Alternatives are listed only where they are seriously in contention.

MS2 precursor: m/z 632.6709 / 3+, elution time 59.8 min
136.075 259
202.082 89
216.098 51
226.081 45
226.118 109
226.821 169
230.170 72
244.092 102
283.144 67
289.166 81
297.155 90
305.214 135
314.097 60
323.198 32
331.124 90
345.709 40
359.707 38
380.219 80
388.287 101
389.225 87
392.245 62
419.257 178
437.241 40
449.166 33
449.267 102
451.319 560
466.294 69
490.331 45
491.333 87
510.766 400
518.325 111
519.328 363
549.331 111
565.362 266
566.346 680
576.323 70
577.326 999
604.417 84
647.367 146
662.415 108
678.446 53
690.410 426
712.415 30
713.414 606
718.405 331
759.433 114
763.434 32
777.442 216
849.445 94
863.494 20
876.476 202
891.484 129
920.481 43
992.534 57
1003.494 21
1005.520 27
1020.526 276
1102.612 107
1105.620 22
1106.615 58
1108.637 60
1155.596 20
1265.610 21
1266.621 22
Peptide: [TMTpro]-SGQISNEYFDK[TMTpro]
Match confidence: confident, 99%
Modified residues: a TMTpro tag on the N-terminus and a TMTpro tag on K11; Precursor mass error: -0.7 ppm; Share of listed intensity explained: 59%; Backbone bonds with an ion: 10 of 10; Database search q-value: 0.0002; From protein: Orotate phosphoribosyltransferase (pyrE, Q6MP84); Stretches of unproven order: none
Identified fragments: imm Y at 136.075, internal-SN at 202.082, internal-NE-CO at 216.098, internal-NE-H2O at 226.081, internal-NE at 244.092, tag ion at 305.214, internal-SNE at 331.124, b1 at 392.245, b2 at 449.267, y1 at 451.319, a3 at 549.331, y2 at 566.346, b3 at 577.326, a4 at 662.415, b4 at 690.410, y3 at 713.414, b5-H2O at 759.433, b5 at 777.442, a6 at 863.494, y4 at 876.476, b6 at 891.484, a7 at 992.534, b7-NH3 at 1003.494, y5 at 1005.520, b7 at 1020.526
Looks chimeric with: [TMTpro]-NIDAMAQSEPQASQAINK[TMTpro], 4+, precursor 631.84. Ions: y2 at 565.362, b3 at 647.367, y3 at 678.446, b4 at 718.405, b5 at 849.445, b6 at 920.481

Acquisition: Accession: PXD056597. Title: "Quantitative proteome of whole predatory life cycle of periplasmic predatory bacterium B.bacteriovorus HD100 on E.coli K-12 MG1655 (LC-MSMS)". Biological source: Bdellovibrio bacteriovorus HD100. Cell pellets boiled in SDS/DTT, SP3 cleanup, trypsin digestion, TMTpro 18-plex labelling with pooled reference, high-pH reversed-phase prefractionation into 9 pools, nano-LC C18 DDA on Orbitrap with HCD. The sample: strain: HD100 and K-12 MG1655; material: cell pellet; genotype: wild type; medium: Ca/HEPES buffer. The digest was prepared with trypsin. What were the spectra measured on? Orbitrap Fusion Lumos.